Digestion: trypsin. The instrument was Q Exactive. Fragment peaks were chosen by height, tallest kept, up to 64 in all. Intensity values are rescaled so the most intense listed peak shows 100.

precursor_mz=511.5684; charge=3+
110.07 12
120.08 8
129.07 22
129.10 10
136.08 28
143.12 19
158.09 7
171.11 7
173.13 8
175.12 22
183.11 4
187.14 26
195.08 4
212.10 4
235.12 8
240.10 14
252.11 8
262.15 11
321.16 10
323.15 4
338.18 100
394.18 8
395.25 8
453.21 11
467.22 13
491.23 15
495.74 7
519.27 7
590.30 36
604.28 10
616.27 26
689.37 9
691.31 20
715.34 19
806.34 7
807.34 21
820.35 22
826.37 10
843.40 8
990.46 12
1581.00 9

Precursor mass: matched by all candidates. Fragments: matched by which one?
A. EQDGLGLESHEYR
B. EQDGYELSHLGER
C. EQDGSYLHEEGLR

Pick A, EQDGLGLESHEYR. Matched b and y ions per candidate: 8 for A, 1 for B and 1 for C.

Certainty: 99%
Annotation: 175.12 is y1, 338.18 is y2, 467.22 is y3, 604.28 is y4, 691.31 is y5, 820.35 is y6, 990.46 is y8, 495.74 is y8^2, 158.09 is y1-NH3, 321.16 is y2-NH3, 240.10 is b2-H2O, 143.12 is int GL-CO, 171.11 is int GL, 110.07 is immonium H, 136.08 is immonium Y